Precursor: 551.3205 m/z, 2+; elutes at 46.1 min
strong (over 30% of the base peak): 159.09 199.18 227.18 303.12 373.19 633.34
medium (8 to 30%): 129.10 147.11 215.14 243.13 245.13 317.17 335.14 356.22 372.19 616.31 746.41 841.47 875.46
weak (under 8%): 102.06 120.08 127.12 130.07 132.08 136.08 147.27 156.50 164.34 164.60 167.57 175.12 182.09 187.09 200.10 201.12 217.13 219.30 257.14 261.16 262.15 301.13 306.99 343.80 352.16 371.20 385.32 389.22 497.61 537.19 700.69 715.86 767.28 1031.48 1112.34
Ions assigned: y1 (147.11), y2 (261.16), y3 (389.22), y5 (633.34), y5^2 (317.17), y6 (746.41), y7 (875.46), b2 (227.18), b3 (356.22), b7 (841.47), y1-18 (129.10), y3-18 (371.20), y3-17 (372.19), y5-17 (616.31), a2 (199.18), IE-28 internal (215.14), PF-28 internal (217.13), IE internal (243.13), PF internal (245.13), PFQ internal (373.19), immonium E (102.06), immonium F (120.08)
Putative peptide: IIELPFQNK
Chance of being right: 0.99
Modified residues: none
Formula: C52H84N12O14
Theoretical neutral mass: 1100.6230 Da
Precursor mass error: +3.1 ppm
Intensity explained: 64%
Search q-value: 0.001
Species: Homo sapiens
Order not fixed by the main ion series: P5-F6

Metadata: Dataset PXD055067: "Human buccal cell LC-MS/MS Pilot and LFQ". The sample comes from Homo sapiens. The digestion used trypsin. Instrument and fragmentation method: Q Exactive HF-X, HCD.